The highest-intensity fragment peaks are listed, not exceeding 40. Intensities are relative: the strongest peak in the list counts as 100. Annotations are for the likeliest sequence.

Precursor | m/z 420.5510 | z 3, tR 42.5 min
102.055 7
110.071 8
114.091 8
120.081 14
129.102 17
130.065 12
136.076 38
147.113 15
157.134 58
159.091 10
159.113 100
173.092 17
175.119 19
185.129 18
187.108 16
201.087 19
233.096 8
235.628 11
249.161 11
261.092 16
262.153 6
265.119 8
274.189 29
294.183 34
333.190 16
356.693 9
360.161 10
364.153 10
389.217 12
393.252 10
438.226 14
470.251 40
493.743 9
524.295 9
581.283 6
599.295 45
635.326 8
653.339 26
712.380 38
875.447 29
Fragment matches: [(175.119, "y1 +R"), (262.153, "y2 +S"), (333.190, "y3 +A"), (470.251, "y4 +H"), (235.628, "y4++"), (599.295, "y5 +E"), (712.380, "y6 +L"), (356.693, "y6++"), (875.447, "y7 +Y"), (438.226, "y7++"), (185.129, "b2 +AL"), (581.283, "y5-H2O"), (493.743, "y8-H2O++"), (157.134, "a2"), (173.092, "internal AE-CO"), (201.087, "internal AE"), (364.153, "internal AEY"), (102.055, "imm(E)"), (110.071, "imm(H)"), (136.076, "imm(Y)")]
Best match: ALAEYLEHASR (99%)
Modified residues: none | Chemical formula: C55H86N16O18 | Calculated monoisotopic mass: 1258.6306 Da | Mass error: +0.5 ppm | Share of listed intensity explained: 53% | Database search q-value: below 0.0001 | Protein: Protein SEY1 homolog (TGME49_314970, S8G2I6) | Position in protein: 354-364 | Precursor neutral mass: 1258.631 Da | Residues the ladder does not order: A1-L2, A3-E4

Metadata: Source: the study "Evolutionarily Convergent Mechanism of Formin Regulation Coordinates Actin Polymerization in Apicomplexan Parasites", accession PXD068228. The sample derives from Toxoplasma gondii ME49. Conditions of this sample: strain: ME49; extract: in-gel tryptic digest. The peptides come from proteins digested with trypsin. Analysis was carried out on Orbitrap Eclipse.